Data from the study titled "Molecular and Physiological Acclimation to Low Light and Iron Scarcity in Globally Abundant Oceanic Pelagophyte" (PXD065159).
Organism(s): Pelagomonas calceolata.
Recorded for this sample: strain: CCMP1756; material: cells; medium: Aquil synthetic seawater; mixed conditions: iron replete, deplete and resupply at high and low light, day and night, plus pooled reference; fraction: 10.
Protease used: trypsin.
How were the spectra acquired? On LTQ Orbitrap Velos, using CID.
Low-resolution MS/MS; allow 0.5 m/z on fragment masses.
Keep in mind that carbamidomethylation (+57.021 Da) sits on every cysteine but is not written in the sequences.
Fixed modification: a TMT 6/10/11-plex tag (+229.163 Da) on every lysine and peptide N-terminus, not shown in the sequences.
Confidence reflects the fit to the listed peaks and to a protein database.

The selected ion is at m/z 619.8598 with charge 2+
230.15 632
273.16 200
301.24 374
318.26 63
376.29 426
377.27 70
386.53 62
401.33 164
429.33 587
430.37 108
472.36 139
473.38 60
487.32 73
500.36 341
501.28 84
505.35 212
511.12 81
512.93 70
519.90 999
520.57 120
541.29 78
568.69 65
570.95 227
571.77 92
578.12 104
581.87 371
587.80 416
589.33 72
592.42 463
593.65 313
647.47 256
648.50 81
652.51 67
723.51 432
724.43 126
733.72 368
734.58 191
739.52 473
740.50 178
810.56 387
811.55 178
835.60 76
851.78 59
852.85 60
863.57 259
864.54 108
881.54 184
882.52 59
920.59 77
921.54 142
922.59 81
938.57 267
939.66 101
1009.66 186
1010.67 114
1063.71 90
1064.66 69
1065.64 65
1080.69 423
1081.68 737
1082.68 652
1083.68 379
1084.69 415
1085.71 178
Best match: AQAFSEK - secure, 99%
Modifications: only the fixed ones | Intensity explained: 40% | Bonds covered: 6 of 6 | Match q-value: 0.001 | Organism: Pelagomonas calceolata | Residues the ladder does not order: none
Assigned peaks:
230.15 632 unassigned
273.16 200 a1
301.24 374 b1
318.26 63 unassigned
376.29 426 y1
377.27 70 y1 M+1
386.53 62 unassigned
401.33 164 a2
429.33 587 b2
430.37 108 b2 M+1
472.36 139 a3
473.38 60 unassigned
487.32 73 y2-H2O
500.36 341 b3
501.28 84 b3 M+1
505.35 212 y2
511.12 81 unassigned
512.93 70 unassigned
519.90 999 unassigned
520.57 120 unassigned
541.29 78 unassigned
568.69 65 unassigned
570.95 227 unassigned
571.77 92 unassigned
578.12 104 unassigned
581.87 371 unassigned
587.80 416 unassigned
589.33 72 unassigned
592.42 463 y3
593.65 313 unassigned
647.47 256 b4
648.50 81 b4 M+1
652.51 67 unassigned
723.51 432 unassigned
724.43 126 unassigned
733.72 368 unassigned
734.58 191 unassigned
739.52 473 y4
740.50 178 y4 M+1
810.56 387 y5
811.55 178 y5 M+1
835.60 76 a6
851.78 59 unassigned
852.85 60 unassigned
863.57 259 b6
864.54 108 b6 M+1
881.54 184 unassigned
882.52 59 unassigned
920.59 77 y6-H2O
921.54 142 y6-NH3
922.59 81 y6-NH3 M+1
938.57 267 y6
939.66 101 y6 M+1
1009.66 186 unassigned
1010.67 114 unassigned
1063.71 90 unassigned
1064.66 69 unassigned
1065.64 65 unassigned
1080.69 423 unassigned
1081.68 737 unassigned
1082.68 652 unassigned
1083.68 379 unassigned
1084.69 415 unassigned
1085.71 178 unassigned